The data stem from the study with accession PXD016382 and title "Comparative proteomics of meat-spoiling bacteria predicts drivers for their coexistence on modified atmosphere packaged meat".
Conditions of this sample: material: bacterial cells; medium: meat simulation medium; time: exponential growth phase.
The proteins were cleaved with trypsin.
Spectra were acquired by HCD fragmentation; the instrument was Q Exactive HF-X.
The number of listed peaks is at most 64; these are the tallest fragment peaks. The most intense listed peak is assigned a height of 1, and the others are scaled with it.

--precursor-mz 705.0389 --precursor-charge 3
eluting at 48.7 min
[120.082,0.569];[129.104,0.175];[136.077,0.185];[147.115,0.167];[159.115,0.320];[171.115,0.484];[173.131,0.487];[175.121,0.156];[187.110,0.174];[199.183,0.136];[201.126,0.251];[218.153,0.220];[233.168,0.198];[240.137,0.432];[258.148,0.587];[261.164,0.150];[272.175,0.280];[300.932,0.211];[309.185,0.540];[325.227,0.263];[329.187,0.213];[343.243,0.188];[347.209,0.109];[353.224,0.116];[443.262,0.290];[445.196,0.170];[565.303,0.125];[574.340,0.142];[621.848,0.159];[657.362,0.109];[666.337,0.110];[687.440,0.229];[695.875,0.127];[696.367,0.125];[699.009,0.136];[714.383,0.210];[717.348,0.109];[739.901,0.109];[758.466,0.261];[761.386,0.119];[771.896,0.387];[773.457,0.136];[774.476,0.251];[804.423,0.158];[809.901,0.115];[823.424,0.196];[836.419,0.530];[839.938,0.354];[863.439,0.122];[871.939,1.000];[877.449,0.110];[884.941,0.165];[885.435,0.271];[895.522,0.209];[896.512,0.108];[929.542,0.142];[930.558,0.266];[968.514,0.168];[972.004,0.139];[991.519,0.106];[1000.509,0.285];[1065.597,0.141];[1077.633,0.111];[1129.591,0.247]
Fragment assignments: y1 175.121, y3 347.209, y5 574.340, y7 758.466, y8 895.522, y10 1129.591, y10++ 565.303, y11++ 621.848, y12++ 657.362, y13++ 714.383, y14++ 771.896, y15++ 836.419, y16++ 871.939, y18++ 972.004, y19++ 1000.509, b2 171.115, b3 258.148, y4-NH3 443.262, y10-CH4SO 1065.597, y14-CH4SO++ 739.901, y15-CH4SO++ 804.423, y16-CH4SO++ 839.938, y19-CH4SO++ 968.514, b3-H2O 240.137, b4-H2O 353.224, b15-H2O++ 761.386, internal NLT 329.187
Match: IGSIAEDNALSM(+15.99)HALNLTAR (confident, 99%)
PTMs: oxidation on M12 | Chemical formula: C88H149N27O31S | Monoisotopic mass: 2112.0634 Da | Precursor mass error: +14.9 ppm | Order not shown by the fragments: S11-M12, A14-L15, N16-L17, T18-A19